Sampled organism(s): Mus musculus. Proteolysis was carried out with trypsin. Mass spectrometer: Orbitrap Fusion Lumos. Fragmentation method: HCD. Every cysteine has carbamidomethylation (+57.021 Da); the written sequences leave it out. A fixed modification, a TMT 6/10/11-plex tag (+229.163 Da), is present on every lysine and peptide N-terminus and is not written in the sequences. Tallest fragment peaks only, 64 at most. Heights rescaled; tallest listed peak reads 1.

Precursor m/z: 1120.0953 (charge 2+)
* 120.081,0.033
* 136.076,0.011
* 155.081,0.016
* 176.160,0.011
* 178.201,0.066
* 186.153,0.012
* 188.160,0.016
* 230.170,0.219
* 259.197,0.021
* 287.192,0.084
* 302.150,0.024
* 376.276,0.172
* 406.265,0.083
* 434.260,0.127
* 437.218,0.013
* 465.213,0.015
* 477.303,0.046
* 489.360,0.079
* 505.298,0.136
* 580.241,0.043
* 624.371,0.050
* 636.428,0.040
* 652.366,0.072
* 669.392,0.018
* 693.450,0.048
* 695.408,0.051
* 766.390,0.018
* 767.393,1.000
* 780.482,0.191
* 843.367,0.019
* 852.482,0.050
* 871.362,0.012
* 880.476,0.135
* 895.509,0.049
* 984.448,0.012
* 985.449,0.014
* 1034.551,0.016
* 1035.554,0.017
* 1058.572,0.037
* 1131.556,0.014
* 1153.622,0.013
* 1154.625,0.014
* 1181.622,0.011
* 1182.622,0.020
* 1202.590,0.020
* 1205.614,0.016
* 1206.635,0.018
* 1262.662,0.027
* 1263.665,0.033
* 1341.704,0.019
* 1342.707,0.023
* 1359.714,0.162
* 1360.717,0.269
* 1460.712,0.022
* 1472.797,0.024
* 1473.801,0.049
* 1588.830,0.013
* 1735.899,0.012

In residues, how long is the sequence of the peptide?
It contains 16 residues.

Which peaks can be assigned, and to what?
120.08 -> imm(F) | 136.08 -> imm(Y) | 155.08 -> internal-PG | 230.17 -> intact tag | 259.20 -> a1 | 287.19 -> b1 | 302.15 -> internal-PGF | 376.28 -> y1 | 406.27 -> a2 | 434.26 -> b2 | 465.21 -> internal-PGFY | 477.30 -> a3 | 489.36 -> y2 | 505.30 -> b3 | 580.24 -> internal-PGFYD | 624.37 -> a4 | 636.43 -> y3 | 652.37 -> b4 | 693.45 -> y4 | 767.39 -> b5 | 780.48 -> y5 | 852.48 -> a6 | 880.48 -> b6 | 895.51 -> y6 | 1034.55 -> b8 | 1035.55 -> b8 13C | 1058.57 -> y7 | 1153.62 -> a9 | 1154.63 -> a9 13C | 1181.62 -> b9 | 1262.66 -> y9 | 1263.67 -> y9 13C | 1341.70 -> y10-H2O | 1342.71 -> y10-H2O 13C | 1359.71 -> y10 | 1360.72 -> y10 13C | 1472.80 -> y11

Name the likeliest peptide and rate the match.
#1 GFAFDIPGFYDSGFLK | very strong

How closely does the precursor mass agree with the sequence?
Taking 1120.0956 as the calculated m/z, the error equals -0.3 ppm.